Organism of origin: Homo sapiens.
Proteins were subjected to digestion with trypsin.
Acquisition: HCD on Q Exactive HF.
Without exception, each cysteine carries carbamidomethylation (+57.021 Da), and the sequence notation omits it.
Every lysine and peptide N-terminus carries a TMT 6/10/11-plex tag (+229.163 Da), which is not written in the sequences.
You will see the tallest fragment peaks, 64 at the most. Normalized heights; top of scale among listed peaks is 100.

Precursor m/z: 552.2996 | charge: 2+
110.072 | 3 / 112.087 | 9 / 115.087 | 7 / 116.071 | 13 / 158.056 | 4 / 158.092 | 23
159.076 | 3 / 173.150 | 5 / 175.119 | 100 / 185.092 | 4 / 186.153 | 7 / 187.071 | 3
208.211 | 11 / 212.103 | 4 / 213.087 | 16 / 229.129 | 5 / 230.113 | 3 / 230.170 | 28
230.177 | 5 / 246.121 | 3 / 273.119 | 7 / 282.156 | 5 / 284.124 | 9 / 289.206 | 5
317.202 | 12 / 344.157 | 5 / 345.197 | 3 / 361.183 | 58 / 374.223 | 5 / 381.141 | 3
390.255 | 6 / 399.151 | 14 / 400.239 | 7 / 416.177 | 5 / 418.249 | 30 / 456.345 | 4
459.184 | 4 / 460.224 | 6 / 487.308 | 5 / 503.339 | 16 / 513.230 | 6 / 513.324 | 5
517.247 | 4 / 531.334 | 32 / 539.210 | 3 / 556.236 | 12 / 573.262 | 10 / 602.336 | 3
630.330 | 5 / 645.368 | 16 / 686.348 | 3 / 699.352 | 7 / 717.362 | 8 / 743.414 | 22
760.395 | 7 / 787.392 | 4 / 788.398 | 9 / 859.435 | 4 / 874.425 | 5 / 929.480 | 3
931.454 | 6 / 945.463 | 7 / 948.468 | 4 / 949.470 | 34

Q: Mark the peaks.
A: {"112.087": "imm. R-NH3", "158.092": "y1-NH3", "159.076": "internal DA-CO", "175.119": "y1", "185.092": "internal PD-CO", "187.071": "internal DA", "213.087": "internal PD", "230.170": "cleaved tag", "273.119": "y2-NH3", "284.124": "internal PDA", "289.206": "a1", "317.202": "b1", "344.157": "y3-NH3", "361.183": "y3", "390.255": "a2", "399.151": "internal PDAD", "400.239": "b2-H2O", "418.249": "b2", "459.184": "y4-NH3", "503.339": "a3", "513.324": "b3-H2O", "531.334": "b3", "556.236": "y5-NH3", "573.262": "y5", "686.348": "y6", "743.414": "b5", "787.392": "y7", "929.480": "b7"}

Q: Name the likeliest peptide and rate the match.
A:
* STLPDADR [99%]